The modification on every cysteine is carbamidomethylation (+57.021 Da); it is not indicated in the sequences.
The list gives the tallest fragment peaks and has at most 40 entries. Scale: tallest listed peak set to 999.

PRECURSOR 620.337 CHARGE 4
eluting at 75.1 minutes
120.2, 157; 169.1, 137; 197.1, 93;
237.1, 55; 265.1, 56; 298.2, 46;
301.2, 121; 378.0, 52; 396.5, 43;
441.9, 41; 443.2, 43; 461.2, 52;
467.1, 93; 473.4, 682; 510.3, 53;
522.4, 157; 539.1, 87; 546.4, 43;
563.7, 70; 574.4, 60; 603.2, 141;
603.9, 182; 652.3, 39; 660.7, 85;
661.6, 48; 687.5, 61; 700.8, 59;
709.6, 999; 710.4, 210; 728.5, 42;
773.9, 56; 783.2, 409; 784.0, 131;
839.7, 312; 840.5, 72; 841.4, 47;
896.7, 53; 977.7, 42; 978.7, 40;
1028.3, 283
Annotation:
441.9 y8^2
510.3 y9^2 +H
539.1 y10^2 +G
603.2 y11^2 +E
660.7 y12^2 +D
709.6 y13^2 +P
473.4 y13^3
783.2 y14^2 +F
522.4 y14^3
839.7 y15^2 +L
977.7 y17^2 +YL
1028.3 y18^2 +T
773.9 y14-H2O^2
120.2 imm(F)
Best candidate: GGIPVTYLLFPDEGHGLVRPANR (confidence 90%)
Theoretical neutral mass: 2477.3179 Da
Bonds covered: 10 of 22
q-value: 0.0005
Neutral mass: 2477.319 Da
Order not fixed by the main ion series: G1-V5, Y7-L8, G16-R23

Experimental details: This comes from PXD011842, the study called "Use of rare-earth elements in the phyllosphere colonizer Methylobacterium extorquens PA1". Sample: Methylorubrum extorquens PA1. The sample: strain: PA1; material: bacterial cells. Cleavage enzyme: trypsin. These are HCD spectra acquired on Orbitrap Fusion. Fragments were measured at unit resolution, so match them within 0.5 m/z.